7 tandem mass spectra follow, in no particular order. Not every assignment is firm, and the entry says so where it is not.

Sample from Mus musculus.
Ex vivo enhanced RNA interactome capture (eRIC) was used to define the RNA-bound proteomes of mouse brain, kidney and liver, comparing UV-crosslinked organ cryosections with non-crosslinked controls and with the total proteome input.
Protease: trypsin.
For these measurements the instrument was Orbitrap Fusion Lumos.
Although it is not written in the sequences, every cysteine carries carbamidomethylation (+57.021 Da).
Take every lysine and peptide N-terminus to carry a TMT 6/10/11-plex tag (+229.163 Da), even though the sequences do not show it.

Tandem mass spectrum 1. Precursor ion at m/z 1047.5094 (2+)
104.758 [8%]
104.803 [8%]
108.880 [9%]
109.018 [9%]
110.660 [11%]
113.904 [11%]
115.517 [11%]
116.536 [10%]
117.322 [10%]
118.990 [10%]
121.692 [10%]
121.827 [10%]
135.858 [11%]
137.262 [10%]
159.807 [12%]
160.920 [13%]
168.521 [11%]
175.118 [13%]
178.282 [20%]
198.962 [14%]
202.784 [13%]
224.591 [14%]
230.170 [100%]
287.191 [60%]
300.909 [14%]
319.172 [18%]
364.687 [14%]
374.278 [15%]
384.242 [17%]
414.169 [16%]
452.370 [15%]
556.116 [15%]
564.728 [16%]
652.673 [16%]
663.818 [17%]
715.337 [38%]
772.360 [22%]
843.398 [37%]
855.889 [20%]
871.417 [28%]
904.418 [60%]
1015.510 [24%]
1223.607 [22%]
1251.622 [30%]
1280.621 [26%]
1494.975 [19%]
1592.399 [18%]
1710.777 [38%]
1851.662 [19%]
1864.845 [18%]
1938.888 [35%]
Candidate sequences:
1. GPP[Oxidation]GP[Oxidation]M[Oxidation]GPP[Oxidation]GLAGPP[Oxidation]GESGR (very weak)
Peaks accounted for: y1 at 175.118; cleaved tag at 230.170; b1 at 287.191; y3 at 319.172; b2 at 384.242; y7 at 715.337; y8 at 772.360; y9 at 843.398; y18 2+ at 855.889; b7 at 871.417; y19 2+ at 904.418; prec-CH4SO 2+ at 1015.510; y13 at 1223.607; b11 at 1251.622; y14 at 1280.621; y18 at 1710.777

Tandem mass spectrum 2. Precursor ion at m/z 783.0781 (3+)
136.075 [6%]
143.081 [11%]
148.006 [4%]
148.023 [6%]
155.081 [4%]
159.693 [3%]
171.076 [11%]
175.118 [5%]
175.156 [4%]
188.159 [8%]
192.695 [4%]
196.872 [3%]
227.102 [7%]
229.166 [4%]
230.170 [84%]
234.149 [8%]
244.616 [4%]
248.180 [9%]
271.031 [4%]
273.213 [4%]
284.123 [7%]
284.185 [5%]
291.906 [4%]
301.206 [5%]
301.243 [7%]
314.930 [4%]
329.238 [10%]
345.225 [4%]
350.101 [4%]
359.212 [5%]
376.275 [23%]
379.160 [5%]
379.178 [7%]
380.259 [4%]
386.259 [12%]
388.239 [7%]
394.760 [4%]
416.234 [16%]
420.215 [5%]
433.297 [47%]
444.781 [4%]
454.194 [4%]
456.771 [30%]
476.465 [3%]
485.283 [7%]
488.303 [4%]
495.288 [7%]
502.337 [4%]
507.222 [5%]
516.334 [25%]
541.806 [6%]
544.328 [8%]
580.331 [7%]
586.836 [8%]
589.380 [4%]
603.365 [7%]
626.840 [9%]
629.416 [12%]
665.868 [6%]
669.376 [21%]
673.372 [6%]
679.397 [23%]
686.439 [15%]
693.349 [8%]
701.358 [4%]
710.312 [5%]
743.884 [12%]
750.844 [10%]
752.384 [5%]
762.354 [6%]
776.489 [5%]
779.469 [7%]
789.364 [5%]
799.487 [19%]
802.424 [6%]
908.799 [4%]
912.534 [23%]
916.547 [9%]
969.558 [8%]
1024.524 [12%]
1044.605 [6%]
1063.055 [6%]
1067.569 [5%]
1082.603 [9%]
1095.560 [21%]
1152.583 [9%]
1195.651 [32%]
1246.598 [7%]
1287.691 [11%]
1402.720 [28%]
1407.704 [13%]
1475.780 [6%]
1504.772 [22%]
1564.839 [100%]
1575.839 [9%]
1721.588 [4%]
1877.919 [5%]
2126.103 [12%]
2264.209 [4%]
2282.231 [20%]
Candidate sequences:
1. VGP[Oxidation]P[Oxidation]GPSGNAGP[Oxidation]P[Oxidation]GP[Oxidation]P[Oxidation]GPVGK (moderate)
Peaks accounted for: cleaved tag at 230.170; int GP[Oxidation]P[Oxidation] at 284.123; a1 at 301.243; b1 at 329.238; y1 at 376.275; b2 at 386.259; y2 at 433.297; int P[Oxidation]GP[Oxidation]P[Oxidation]G at 454.194; y7 2+ at 456.771; y8 2+ at 485.283; y9 2+ at 541.806; y11 2+ at 626.840; y4 at 629.416; b5 at 669.376; y5 at 686.439; y6 at 799.487; y7 at 912.534; y8 at 969.558; b9 at 1024.524; a10 at 1067.569; y9 at 1082.603; b10 at 1095.560; b11 at 1152.583; y10 at 1195.651

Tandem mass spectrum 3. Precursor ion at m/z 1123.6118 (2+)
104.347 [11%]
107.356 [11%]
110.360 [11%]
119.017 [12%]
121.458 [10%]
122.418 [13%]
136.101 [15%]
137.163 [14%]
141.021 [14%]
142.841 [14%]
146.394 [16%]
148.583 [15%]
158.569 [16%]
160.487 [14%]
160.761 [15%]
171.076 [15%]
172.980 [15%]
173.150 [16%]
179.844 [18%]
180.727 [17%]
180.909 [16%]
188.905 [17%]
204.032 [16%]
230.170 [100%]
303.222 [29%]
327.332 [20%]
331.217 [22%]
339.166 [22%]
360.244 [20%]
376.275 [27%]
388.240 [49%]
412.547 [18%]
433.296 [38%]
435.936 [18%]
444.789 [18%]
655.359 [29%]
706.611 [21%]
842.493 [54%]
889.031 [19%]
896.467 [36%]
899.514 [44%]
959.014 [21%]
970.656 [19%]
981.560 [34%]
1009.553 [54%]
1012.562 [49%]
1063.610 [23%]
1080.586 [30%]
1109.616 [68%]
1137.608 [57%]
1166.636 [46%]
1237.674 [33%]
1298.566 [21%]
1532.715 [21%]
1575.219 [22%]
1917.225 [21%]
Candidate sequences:
1. TGPP[Oxidation]GPSGIAGPP[Oxidation]GPP[Oxidation]GAAGK (moderate)
Peaks accounted for: int P[Oxidation]G at 171.076; cleaved tag at 230.170; a1 at 303.222; b1 at 331.217; int AGPP[Oxidation] at 339.166; a2 at 360.244; y1 at 376.275; b2 at 388.240; y2 at 433.296; b5 at 655.359; y7 at 842.493; b8 at 896.467; y8 at 899.514; a9 at 981.560; b9 at 1009.553; y9 at 1012.562; b10 at 1080.586; y10 at 1109.616; b11 at 1137.608; y11 at 1166.636; y12 at 1237.674

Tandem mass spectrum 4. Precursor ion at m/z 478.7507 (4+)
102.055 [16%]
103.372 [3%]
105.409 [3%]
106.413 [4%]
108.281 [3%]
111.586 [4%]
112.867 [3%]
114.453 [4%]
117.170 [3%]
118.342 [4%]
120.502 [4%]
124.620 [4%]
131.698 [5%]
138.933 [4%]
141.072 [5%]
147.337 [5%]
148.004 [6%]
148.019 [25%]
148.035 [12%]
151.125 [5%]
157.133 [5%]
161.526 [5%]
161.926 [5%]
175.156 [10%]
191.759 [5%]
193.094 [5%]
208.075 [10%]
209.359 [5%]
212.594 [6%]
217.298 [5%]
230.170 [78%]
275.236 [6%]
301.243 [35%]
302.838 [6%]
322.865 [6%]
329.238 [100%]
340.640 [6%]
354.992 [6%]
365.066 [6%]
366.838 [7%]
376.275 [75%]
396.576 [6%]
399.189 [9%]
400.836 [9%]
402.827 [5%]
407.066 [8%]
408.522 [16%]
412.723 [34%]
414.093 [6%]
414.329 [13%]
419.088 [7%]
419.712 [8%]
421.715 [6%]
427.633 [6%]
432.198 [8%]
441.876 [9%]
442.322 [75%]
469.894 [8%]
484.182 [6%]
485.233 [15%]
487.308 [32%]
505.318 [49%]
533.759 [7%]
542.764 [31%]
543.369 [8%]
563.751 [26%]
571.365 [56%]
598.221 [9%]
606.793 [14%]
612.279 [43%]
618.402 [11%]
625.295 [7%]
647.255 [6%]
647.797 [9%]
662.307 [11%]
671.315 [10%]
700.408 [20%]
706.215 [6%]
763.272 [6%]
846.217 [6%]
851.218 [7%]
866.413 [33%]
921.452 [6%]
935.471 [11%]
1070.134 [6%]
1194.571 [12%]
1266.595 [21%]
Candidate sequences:
1. VIEEQMEPALEK + a calcium ion in place of two protons (+37.947 Da) (site open) (strong)
Protein: Leucine-rich PPR motif-containing protein, mitochondrial (Lrpprc, Q6PB66)
Species: Mus musculus
Peaks accounted for: E immonium at 102.055; cleaved tag at 230.170; a1 at 301.243; b1 at 329.238; y1 at 376.275; a2 at 414.329; b2 at 442.322; y2-H2O at 487.308; y2 at 505.318; y7-H2O 2+ at 533.759; y7 2+ at 542.764; a3 at 543.369; b3 at 571.365; y8 2+ at 606.793; y3 at 618.402; y9-H2O 2+ at 662.307; y9 2+ at 671.315; b4 at 700.408; y6-H2O at 935.471; y8-H2O at 1194.571

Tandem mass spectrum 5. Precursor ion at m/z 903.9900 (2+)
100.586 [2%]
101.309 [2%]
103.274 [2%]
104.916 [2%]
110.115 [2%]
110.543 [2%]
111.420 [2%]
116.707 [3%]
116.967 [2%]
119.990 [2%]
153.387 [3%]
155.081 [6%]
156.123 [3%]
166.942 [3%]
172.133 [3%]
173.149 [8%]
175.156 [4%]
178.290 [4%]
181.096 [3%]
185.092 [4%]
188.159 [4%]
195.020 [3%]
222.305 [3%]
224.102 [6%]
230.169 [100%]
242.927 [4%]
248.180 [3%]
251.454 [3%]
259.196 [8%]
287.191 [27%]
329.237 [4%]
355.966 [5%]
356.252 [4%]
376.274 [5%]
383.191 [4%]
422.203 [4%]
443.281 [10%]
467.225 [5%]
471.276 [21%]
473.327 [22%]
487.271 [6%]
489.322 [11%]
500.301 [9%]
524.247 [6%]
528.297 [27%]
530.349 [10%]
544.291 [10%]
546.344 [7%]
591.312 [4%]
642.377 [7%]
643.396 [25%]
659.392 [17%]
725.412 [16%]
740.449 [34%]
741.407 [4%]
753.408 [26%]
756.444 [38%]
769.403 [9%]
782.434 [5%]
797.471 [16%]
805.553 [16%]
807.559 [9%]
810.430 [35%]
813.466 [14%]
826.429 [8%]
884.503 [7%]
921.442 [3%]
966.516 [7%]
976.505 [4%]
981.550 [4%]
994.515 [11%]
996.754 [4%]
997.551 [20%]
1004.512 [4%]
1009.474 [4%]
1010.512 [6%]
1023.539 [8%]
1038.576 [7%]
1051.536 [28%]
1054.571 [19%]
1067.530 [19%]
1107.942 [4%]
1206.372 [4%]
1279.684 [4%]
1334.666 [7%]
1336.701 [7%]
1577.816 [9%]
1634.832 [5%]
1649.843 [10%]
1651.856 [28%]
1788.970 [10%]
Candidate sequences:
1. GPSGPQGP[Oxidation]SGPP[Oxidation]GPK (weak)
2. GPSGPQGPSGP[Oxidation]P[Oxidation]GPK (very weak)
Peaks accounted for, taking the likeliest candidate: cleaved tag at 230.169; a1 at 259.196; b1 at 287.191; a2 at 356.252; y1 at 376.274; a3 at 443.281; int PSGPQ at 467.225; b3 at 471.276; y2 at 473.327; a4 at 500.301; int PSGPQG at 524.247; b4 at 528.297; y3 at 530.349; y4 at 643.396; a6 at 725.412; y5 at 740.449; b6 at 753.408; a7 at 782.434; y6 at 797.471; b7 at 810.430; y7 at 884.503; y8 at 997.551; b9 at 1010.512; y9 at 1054.571; b10 at 1067.530; y11 at 1279.684; y12 at 1336.701

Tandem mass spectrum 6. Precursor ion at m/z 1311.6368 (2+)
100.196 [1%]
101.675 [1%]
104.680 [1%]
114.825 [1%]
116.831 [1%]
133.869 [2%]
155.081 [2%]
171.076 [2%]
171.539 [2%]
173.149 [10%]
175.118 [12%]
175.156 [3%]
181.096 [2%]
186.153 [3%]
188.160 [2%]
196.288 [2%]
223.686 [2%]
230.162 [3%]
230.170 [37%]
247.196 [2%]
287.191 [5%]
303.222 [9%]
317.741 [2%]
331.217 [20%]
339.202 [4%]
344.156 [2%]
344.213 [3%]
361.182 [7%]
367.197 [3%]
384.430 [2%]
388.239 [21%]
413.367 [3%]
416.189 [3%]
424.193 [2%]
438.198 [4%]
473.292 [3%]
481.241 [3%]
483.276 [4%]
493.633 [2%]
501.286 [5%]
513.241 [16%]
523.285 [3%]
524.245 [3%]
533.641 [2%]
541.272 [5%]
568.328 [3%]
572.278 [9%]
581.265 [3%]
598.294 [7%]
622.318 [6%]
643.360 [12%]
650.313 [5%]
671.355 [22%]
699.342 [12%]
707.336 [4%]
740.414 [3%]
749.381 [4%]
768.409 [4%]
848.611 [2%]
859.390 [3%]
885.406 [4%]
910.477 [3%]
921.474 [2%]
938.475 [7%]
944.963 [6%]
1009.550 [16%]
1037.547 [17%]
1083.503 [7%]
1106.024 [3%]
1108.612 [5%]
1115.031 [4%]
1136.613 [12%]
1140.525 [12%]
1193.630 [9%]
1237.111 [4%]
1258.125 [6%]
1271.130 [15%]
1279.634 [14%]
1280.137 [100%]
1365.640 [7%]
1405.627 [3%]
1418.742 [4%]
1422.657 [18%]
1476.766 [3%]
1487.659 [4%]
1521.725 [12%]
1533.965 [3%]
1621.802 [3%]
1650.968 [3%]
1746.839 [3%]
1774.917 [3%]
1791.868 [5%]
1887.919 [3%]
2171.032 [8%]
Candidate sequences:
1. TGP[Oxidation]P[Oxidation]GPP[Oxidation]GVVGPQGPTGETGPM[Oxidation]GER (very weak)
2. TGP[Oxidation]P[Oxidation]GPP[Oxidation]GVVGPQGP[Oxidation]TGETGPMGER (very weak)
3. TGP[Oxidation]P[Oxidation]GPP[Oxidation]GVVGPQGPTGETGP[Oxidation]MGER (very weak)
Peaks accounted for, taking the likeliest candidate: y1 at 175.118; cleaved tag at 230.170; a1 at 303.222; b1 at 331.217; y3-NH3 at 344.156; y3 at 361.182; int PP[Oxidation]GV at 367.197; b2 at 388.239; int P[Oxidation]GPP[Oxidation]G at 438.198; a3 at 473.292; int PQGPT at 481.241; b3-H2O at 483.276; b3 at 501.286; int PP[Oxidation]GVVG at 523.285; y5-CH4SO at 541.272; y6-CH4SO at 598.294; a5 at 643.360; b5 at 671.355; y7-CH4SO at 699.342; a6 at 740.414; b6 at 768.409; y9-CH4SO at 885.406; a8 at 910.477; b8 at 938.475; a9 at 1009.550; b9 at 1037.547; y11-CH4SO at 1083.503; a10 at 1108.612; b10 at 1136.613; y12-CH4SO at 1140.525; b11 at 1193.630; prec-CH4SO 2+ at 1279.634; y14-CH4SO at 1365.640; b13 at 1418.742; y15-CH4SO at 1422.657; y16-CH4SO at 1521.725; y20-CH4SO at 1887.919; y23-CH4SO at 2171.032

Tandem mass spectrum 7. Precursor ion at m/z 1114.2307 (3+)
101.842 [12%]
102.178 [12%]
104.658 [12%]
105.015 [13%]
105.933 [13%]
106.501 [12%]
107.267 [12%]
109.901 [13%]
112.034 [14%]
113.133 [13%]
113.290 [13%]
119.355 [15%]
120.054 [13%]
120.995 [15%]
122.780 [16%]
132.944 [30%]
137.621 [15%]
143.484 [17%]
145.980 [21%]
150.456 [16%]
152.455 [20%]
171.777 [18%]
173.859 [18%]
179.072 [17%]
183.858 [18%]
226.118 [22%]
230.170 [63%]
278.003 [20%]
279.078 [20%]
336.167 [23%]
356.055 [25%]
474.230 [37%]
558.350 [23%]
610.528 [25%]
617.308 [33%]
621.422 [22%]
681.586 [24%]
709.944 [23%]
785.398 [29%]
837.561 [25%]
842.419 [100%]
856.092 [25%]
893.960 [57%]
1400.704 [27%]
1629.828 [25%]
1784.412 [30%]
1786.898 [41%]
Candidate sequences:
1. GEQGP[Oxidation]AGPP[Oxidation]GFQGLP[Oxidation]GPSGTTGEVGKP[Oxidation]GER (very weak)
Peaks accounted for: int AGP at 226.118; cleaved tag at 230.170; y4 at 474.230; b6 at 785.398; b7 at 842.419; y16 2+ at 893.960; y16 at 1786.898